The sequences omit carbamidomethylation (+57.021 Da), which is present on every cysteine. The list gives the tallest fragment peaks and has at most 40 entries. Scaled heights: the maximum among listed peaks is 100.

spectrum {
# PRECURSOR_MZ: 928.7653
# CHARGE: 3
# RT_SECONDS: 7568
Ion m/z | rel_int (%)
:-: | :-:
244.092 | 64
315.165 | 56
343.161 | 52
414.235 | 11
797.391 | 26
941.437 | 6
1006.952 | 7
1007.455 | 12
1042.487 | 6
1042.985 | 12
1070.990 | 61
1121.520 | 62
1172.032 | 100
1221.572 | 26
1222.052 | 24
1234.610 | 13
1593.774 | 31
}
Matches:
- AGDVVTTGAMCQPFDLHETGHQVSAR	90%
Chemical formula: C116H182N36O40S2
Precursor error: -0.5 ppm
Explained intensity: 94%
Backbone bonds with an ion: 10 of 25
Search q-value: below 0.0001
Source protein: Hydratase/decarboxylase (PP_2652, Q88JJ7)
Location: 226-251
Neutral mass: 2783.274 Da
Fragment matches:
mz,ion
1234.610,y11
1593.774,y14
797.391,y14++
941.437,y16++
1006.952,y17++
1042.487,y18++
1070.990,y19++
1121.520,y20++
1172.032,y21++
1221.572,y22++
244.092,b3
343.161,b4
1007.455,b19-NH3++
315.165,a4
1042.985,y18++ 13C

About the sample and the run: The biological source of the sample is Pseudomonas putida KT2440. Sample conditions: strain: PaW85 (KT2440 isogenic); material: whole cells; genotype: rluA deletion; medium: M9 glucose + casamino acids; time: mid-log phase. Protein digestion was performed with trypsin. Acquisition instrument: LTQ Orbitrap XL.